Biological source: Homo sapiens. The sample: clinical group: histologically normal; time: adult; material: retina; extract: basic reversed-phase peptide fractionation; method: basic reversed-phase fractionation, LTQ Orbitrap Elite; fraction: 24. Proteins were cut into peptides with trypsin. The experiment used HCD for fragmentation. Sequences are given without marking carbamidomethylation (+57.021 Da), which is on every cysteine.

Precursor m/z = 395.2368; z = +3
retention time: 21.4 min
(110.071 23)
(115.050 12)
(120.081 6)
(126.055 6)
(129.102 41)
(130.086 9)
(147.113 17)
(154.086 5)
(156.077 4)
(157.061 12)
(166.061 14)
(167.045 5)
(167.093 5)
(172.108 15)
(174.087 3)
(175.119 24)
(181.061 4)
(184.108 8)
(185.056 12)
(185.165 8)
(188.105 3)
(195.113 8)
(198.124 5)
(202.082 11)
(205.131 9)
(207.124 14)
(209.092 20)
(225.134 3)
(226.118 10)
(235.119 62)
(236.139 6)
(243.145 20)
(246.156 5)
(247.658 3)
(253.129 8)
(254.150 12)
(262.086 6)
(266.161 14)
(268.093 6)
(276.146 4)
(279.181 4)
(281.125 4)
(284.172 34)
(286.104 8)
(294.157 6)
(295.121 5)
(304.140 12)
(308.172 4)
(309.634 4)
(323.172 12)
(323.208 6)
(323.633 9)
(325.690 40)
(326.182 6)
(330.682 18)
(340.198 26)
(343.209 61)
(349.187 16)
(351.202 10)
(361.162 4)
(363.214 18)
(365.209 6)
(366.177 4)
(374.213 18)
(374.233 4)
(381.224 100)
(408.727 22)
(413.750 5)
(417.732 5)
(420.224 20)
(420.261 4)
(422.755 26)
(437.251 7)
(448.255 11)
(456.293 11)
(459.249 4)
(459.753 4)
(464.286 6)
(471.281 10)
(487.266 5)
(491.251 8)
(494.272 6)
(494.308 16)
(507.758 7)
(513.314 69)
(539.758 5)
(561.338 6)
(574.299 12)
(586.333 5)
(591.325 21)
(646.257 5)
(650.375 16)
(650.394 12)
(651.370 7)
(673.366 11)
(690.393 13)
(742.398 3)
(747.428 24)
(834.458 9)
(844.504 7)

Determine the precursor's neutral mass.
1182.689 Da, from (m/z − 1.00728) × 3.

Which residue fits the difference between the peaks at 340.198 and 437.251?
A residue mass of 97.053, that of proline (P), matches the observed gap of 97.053.

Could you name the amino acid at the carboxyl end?
Lysine, i.e. K.

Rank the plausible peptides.
NKPPPGVIPHK
Assignment confidence: 0.99
Alternative assignments: none

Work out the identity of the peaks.
imm. H (110.071) | y1-H2O (129.102) | y1-NH3 (130.086) | y1 (147.113) | b2-H2O (225.134) | b2-NH3 (226.118) | b2 (243.145) | y4++ (247.658) | internal PGV (254.150) | y2-H2O (266.161) | y2 (284.172) | b3-NH3 (323.172) | internal KPP (323.208) | b3 (340.198) | internal PPPG (349.187) | internal PPGV (351.202) | y3-H2O (363.214) | y7++ (374.233) | y3 (381.224) | b4-NH3 (420.224) | internal KPPP (420.261) | y8++ (422.755) | b4 (437.251) | internal PPPGV (448.255) | internal PPGVI (464.286) | y9++ (471.281) | y4 (494.308) | internal PPPGVI (561.338) | b6-NH3 (574.299) | b6 (591.325) | y6 (650.394) | b7-NH3 (673.366) | b7 (690.393) | y8 (844.504)
Probably mixed in: SNM[+15.9949]SPHGLPAR, charge 3, m/z 394.86; its peaks: y1 (175.119) | b2 (202.082) | y2 (246.156) | y3 (343.209) | y4 (456.293) | y5 (513.314) | y6 (650.375) | y7 (747.428) | y8 (834.458)